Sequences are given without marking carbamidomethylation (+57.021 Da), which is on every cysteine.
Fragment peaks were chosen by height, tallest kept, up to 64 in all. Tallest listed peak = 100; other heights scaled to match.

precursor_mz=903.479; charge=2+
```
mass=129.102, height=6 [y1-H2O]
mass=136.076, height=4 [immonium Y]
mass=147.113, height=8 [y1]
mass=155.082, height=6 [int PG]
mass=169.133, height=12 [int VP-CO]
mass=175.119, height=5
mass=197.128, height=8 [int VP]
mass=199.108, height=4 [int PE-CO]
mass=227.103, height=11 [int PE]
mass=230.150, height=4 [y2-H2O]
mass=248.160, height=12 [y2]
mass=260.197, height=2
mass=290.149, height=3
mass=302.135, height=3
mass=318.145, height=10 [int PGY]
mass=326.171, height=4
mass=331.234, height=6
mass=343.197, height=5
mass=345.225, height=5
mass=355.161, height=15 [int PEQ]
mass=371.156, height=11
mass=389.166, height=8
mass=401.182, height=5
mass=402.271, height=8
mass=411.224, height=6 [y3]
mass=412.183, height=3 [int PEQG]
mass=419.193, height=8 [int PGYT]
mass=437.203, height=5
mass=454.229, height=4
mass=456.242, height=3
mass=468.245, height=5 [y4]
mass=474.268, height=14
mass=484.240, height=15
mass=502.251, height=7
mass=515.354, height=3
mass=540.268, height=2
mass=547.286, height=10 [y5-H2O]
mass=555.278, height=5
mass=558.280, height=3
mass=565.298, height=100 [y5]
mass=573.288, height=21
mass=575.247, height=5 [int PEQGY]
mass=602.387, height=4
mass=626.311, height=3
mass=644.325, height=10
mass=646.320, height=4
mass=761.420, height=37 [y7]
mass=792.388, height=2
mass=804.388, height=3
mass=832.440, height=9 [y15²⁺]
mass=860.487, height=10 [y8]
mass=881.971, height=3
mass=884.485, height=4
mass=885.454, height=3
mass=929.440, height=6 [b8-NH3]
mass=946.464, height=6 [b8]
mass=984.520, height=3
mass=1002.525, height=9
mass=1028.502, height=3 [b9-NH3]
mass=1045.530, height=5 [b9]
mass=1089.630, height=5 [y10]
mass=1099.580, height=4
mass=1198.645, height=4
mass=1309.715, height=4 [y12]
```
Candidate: (carb)-VPEQGYTKVPVPGYTK [very strong]
Modifications: carbamylation on the N-terminus; Monoisotopic mass: 1804.9360 Da; Explained intensity: 61%; Precursor neutral mass: 1804.943 Da; Order not fixed by the main ion series: P2-Q4, G5-Y6, T7-K8, P10-V11

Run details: This one is from Homo sapiens. Sample conditions: clinical group: histologically normal; time: adult; material: esophagus; extract: basic reversed-phase peptide fractionation; method: basic reversed-phase fractionation, LTQ Orbitrap Velos; fraction: 10. Digestion was done with trypsin. Fragmentation | HCD.